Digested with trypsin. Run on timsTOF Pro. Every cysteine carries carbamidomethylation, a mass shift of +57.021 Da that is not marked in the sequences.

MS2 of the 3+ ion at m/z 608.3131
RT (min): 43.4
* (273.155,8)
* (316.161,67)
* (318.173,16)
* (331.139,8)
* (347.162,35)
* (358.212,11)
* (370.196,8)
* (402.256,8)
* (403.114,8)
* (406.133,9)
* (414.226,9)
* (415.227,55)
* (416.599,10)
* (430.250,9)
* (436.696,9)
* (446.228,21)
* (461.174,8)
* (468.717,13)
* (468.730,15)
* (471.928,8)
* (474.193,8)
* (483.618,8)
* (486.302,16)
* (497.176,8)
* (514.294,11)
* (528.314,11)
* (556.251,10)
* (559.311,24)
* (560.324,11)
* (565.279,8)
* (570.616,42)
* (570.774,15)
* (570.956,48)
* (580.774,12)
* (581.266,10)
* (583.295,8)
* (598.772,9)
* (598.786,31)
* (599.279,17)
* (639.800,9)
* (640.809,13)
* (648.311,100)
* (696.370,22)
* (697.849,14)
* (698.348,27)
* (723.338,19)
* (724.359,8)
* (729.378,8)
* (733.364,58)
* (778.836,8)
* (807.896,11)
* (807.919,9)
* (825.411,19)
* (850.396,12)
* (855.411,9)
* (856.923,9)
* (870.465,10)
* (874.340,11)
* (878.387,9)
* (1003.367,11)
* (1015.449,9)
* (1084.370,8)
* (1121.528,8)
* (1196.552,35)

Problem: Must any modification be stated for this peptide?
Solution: Yes, the peptide bears deamidation on N15.

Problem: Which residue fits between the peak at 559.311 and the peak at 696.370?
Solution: gap=137.059; residue=histidine (H); residue mass=137.059

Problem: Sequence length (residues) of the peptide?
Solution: Residue count: 17.

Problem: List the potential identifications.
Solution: {"IPFAVVGADQEHLVN(deam)GR": "high"}

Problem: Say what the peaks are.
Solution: 347.16: y3 | 446.23: y4 | 559.31: y5 | 696.37: y6 | 825.41: y7 | 1196.55: y11 | 598.79: y11²⁺ | 648.31: y12²⁺ | 697.85: y13²⁺ | 733.36: y14²⁺ | 855.41: y16²⁺ | 570.62: y16³⁺ | 358.21: b3 | 528.31: b5 | 870.47: b9 | 468.73: y8-NH3²⁺ | 1121.53: y10-H2O | 639.80: y12-NH3²⁺ | 724.36: y14-H2O²⁺ | 316.16: int. PFA | 415.23: int. PFAV | 514.29: int. PFAVV | 570.96: y16³⁺ M+1